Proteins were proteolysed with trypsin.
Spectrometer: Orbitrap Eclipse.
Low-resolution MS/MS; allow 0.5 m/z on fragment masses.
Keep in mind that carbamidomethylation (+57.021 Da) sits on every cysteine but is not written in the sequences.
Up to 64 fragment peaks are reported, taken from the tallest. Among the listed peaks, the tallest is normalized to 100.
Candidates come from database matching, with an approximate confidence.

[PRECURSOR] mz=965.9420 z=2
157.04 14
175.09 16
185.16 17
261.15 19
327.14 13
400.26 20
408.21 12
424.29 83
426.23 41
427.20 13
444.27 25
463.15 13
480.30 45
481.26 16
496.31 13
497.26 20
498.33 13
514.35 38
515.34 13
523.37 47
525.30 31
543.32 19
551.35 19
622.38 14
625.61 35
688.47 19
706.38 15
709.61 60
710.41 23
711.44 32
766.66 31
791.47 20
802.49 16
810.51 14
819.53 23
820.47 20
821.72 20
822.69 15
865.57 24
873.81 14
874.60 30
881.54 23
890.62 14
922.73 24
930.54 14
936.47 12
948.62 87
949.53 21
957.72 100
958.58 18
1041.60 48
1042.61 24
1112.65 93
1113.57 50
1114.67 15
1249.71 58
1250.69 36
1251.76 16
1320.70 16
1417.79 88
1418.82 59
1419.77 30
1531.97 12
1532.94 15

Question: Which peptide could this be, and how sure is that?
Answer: SPSQNPAHACAVCAPHAR
Estimated confidence: 99%
Could also be: none

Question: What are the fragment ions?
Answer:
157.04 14 ?
175.09 16 y1
185.16 17 b2
261.15 19 ?
327.14 13 ?
400.26 20 b4
408.21 12 ?
424.29 83 ?
426.23 41 ?
427.20 13 ?
444.27 25 ?
463.15 13 ?
480.30 45 y4
481.26 16 y4 isotope
496.31 13 b5-H2O
497.26 20 b5-NH3
498.33 13 ?
514.35 38 b5
515.34 13 b5 isotope
523.37 47 ?
525.30 31 ?
543.32 19 ?
551.35 19 y5
622.38 14 ?
625.61 35 y11 2+
688.47 19 ?
706.38 15 ?
709.61 60 y13 2+
710.41 23 ?
711.44 32 y6
766.66 31 y14 2+
791.47 20 a8
802.49 16 b8-NH3
810.51 14 y7
819.53 23 b8
820.47 20 ?
821.72 20 ?
822.69 15 ?
865.57 24 ?
873.81 14 ?
874.60 30 ?
881.54 23 y8
890.62 14 b9
922.73 24 y17 2+
930.54 14 ?
936.47 12 ?
948.62 87 ?
949.53 21 ?
957.72 100 ?
958.58 18 ?
1041.60 48 y9
1042.61 24 y9 isotope
1112.65 93 y10
1113.57 50 y10 isotope
1114.67 15 ?
1249.71 58 y11
1250.69 36 y11 isotope
1251.76 16 ?
1320.70 16 y12
1417.79 88 y13
1418.82 59 y13 isotope
1419.77 30 ?
1531.97 12 ?
1532.94 15 ?

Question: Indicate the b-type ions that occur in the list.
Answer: b2, b4, b5, b8 and b9.

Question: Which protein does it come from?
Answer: Uncharacterized protein (TGME49_246590, S8EV55), residues 277 to 294.

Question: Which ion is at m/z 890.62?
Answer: The peak at m/z 890.62 belongs to b9, i.e. the first 9 residues (SPSQNPAHA), charge 1+.